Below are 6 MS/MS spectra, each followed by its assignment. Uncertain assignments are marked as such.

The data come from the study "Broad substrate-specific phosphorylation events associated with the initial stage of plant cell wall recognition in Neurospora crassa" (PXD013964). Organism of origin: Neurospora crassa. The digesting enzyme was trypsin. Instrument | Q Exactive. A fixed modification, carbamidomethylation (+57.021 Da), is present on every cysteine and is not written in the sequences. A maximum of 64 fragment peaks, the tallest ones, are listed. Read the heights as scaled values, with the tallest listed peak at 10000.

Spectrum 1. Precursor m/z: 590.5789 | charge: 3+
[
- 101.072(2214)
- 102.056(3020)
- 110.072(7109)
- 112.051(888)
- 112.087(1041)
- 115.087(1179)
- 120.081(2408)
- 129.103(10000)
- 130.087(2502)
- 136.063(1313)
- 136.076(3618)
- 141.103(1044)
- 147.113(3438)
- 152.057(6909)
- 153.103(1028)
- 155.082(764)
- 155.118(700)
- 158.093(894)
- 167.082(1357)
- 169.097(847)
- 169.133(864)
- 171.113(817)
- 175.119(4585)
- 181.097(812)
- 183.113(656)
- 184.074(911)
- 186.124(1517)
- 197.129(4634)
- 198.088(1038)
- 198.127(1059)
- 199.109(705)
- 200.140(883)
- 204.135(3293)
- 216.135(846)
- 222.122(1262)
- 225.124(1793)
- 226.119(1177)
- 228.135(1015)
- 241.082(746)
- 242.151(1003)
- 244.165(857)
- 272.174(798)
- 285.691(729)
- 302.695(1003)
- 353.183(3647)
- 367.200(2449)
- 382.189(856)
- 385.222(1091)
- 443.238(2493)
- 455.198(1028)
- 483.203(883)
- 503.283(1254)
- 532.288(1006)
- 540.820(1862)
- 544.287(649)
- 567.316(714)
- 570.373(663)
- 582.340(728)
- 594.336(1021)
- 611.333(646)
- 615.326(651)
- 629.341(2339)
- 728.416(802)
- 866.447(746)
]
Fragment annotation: 102.056 imm. E | 110.072 imm. H | 112.087 imm. R-NH3 | 158.093 y1-NH3 | 175.119 y1 | 222.122 y5^2 | 443.238 y5 | 544.287 y6 | 615.326 y7
Hits: {"GHDAEEEEEEATPGGGR": "60%"}
Measured neutral mass: 1768.715 Da

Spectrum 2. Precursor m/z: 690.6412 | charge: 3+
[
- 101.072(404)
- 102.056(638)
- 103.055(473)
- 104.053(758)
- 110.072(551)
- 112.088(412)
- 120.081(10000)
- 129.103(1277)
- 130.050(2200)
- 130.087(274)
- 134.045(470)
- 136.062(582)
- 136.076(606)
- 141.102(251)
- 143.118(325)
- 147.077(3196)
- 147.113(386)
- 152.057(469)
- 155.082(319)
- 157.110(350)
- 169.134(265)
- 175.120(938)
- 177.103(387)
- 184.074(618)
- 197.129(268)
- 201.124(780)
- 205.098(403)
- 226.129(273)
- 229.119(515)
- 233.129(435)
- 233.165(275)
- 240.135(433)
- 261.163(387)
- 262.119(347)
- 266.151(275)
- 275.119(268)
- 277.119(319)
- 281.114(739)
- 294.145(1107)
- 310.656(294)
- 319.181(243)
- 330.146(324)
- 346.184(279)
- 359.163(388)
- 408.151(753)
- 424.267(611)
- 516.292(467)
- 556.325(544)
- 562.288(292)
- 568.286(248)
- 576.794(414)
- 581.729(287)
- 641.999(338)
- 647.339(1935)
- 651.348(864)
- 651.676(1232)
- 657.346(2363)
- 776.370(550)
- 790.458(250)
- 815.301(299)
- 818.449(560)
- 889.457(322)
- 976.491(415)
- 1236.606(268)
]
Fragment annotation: 102.056 imm. E | 104.053 imm. M | 112.088 imm. R-NH3 | 136.076 imm. Y | 157.110 b2^2 | 175.120 y1 | 275.119 b4-H3PO4^2 | 346.184 y3 | 408.151 b6-H2O^2 | 516.292 y5 | 581.729 b9-H2O^2 | 647.339 y6 | 776.370 y7 | 815.301 b6-H2O | 889.457 y8 | 976.491 y9 | 1236.606 y11
Hits: {"RRS[Phospho]S[Phospho]VSPYSLEMGLGNR as its M+1 isotope": "60%", "RRS[Phospho]SVS[Phospho]PYSLEMGLGNR as its M+1 isotope": "20%", "RRSS[Phospho]VS[Phospho]PYSLEMGLGNR as its M+1 isotope": "15%"}
Too few site-determining ions to place the modification firmly.
Measured neutral mass: 2068.902 Da (M+1 peak)

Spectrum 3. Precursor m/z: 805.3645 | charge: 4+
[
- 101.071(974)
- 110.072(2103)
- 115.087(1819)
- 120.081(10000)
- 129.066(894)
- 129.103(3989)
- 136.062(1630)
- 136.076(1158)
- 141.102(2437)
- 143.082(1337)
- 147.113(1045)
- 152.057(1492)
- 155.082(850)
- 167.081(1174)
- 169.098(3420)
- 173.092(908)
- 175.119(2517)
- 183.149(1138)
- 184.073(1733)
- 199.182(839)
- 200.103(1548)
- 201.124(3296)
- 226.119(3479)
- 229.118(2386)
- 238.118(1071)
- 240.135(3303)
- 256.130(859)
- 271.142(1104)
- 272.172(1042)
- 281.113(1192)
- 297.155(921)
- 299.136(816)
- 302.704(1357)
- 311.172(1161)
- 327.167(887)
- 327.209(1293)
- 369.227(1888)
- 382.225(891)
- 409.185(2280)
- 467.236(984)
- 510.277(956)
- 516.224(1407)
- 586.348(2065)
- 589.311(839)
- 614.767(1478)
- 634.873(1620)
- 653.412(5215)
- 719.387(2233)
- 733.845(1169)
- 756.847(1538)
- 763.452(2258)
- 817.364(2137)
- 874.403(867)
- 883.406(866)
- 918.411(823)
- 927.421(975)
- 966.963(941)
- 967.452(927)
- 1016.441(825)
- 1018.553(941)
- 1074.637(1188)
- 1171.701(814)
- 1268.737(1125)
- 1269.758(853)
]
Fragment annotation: 101.071 imm. Q | 110.072 imm. H | 120.081 imm. F | 175.119 y1 | 238.118 internal-SAP-H2O | 256.130 internal-SAP | 272.172 y2 | 299.136 internal-GGPS | 369.227 y3 | 409.185 y7^2 | 589.311 b5 | 614.767 b11^2 | 719.387 y7-H3PO4 | 756.847 b15^2 | 817.364 y7 | 883.406 b18-H2O^2
Hits: {"RFLGDQGDSDHVAGGPSSSPQFSAPPSS[Phospho]PPR as its M+1 isotope": "45%", "RFLGDQGDSDHVAGGPSSSPQFSAPPS[Phospho]SPPR as its M+1 isotope": "10%"}
Too few site-determining ions to place the modification firmly.
Measured neutral mass: 3217.429 Da (M+1 peak)

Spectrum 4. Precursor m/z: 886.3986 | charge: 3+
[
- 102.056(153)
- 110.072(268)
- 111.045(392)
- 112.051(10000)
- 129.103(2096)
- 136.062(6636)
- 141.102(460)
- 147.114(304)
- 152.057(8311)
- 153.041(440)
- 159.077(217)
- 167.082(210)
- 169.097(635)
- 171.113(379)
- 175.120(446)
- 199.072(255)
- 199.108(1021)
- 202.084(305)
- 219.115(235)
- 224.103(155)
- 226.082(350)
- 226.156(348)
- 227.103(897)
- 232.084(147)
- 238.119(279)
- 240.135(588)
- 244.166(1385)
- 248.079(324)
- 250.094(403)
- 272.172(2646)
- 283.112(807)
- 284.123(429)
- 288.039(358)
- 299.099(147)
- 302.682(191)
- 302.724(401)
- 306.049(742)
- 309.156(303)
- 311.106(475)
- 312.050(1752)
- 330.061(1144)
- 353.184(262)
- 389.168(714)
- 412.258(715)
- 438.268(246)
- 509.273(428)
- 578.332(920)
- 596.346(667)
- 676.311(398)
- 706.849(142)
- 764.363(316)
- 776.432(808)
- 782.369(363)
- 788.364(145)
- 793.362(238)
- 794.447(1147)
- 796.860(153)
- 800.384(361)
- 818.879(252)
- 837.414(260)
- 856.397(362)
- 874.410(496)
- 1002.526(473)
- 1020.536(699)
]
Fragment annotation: 102.056 a1 | 129.103 y1-H2O | 147.114 y1 | 199.072 b2-H2O | 226.156 y2-H2O | 244.166 y2 | 412.258 y4 | 578.332 y6-H2O | 596.346 y6 | 776.432 y8-H2O | 782.369 b8-H2O | 794.447 y8 | 800.384 b8 | 1002.526 y10-H2O | 1020.536 y10
Hits: {"ESEKPASAPT[Phospho]N[Deamidated]GASNNPEPTPSPAPK as its M+1 isotope": "40%", "ESEKPASAPTNGASNNPEPTPS[Phospho]PAPK as its M+2 isotope": "25%", "ESEKPASAPT[Phospho]NGASN[Deamidated]NPEPTPSPAPK as its M+1 isotope": "10%", "ESEKPASAPTNGASNNPEPT[Phospho]PSPAPK as its M+2 isotope": "5%"}
Measured neutral mass: 2656.174 Da (M+1 peak)

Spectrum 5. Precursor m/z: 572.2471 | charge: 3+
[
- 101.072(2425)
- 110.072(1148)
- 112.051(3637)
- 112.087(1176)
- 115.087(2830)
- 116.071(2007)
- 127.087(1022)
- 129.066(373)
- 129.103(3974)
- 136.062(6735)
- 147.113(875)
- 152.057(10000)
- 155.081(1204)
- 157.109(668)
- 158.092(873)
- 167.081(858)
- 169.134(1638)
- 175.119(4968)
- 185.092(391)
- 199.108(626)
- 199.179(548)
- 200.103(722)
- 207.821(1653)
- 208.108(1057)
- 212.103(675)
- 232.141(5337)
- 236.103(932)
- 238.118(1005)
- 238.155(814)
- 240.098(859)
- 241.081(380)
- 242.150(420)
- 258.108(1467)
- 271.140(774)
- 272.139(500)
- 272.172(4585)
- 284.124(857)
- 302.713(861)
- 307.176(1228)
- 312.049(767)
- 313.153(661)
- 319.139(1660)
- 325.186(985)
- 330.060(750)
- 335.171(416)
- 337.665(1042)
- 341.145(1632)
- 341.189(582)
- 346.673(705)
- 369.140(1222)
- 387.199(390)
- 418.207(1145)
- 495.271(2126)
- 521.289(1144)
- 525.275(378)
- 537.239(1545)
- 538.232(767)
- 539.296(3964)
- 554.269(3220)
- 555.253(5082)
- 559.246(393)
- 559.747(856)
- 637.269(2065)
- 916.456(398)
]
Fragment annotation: 101.072 imm. Q | 112.087 imm. R-NH3 | 115.087 a2 | 157.109 y1-H2O | 158.092 y1-NH3 | 175.119 y1 | 271.140 b3 | 272.172 y2 | 319.139 y5^2 | 539.296 y5-H3PO4 | 637.269 y5
Hits: {"AAQEQVSS[Phospho]PVPTS[Phospho]PR as its M+1 isotope": "20%", "AAQEQVS[Phospho]SPVPTS[Phospho]PR as its M+1 isotope": "20%"}
Too few site-determining ions to place the modification firmly.
Measured neutral mass: 1713.719 Da (M+1 peak)

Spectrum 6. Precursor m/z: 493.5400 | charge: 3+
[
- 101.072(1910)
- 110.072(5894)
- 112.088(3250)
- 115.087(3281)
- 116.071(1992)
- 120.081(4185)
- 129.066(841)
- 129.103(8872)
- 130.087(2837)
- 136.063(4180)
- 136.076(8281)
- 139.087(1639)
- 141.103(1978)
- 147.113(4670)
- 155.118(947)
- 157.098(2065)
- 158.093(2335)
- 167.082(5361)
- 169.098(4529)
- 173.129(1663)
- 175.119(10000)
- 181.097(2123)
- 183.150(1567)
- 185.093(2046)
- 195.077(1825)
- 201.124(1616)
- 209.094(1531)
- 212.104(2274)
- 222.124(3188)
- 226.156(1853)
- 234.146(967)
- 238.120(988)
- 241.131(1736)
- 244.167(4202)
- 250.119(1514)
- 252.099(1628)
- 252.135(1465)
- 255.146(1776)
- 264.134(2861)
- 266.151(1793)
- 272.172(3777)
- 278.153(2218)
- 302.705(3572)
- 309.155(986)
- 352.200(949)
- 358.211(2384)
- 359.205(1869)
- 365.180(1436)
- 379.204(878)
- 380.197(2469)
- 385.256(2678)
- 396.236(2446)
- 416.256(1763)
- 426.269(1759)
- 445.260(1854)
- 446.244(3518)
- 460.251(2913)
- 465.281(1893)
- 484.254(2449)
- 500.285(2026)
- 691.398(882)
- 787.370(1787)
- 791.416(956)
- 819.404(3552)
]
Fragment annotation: 112.088 imm. R-NH3 | 129.103 y1-H2O | 130.087 y1-NH3 | 136.076 imm. Y | 147.113 y1 | 241.131 b2-NH3 | 278.153 y2 | 484.254 b4
Hits: {"TRPEY[Phospho]GSDVDMK as its M+1 isotope": "50%", "TRPEYGS[Phospho]DVDMK as its M+1 isotope": "15%"}
Too few site-determining ions to place the modification firmly.
Measured neutral mass: 1477.598 Da (M+1 peak)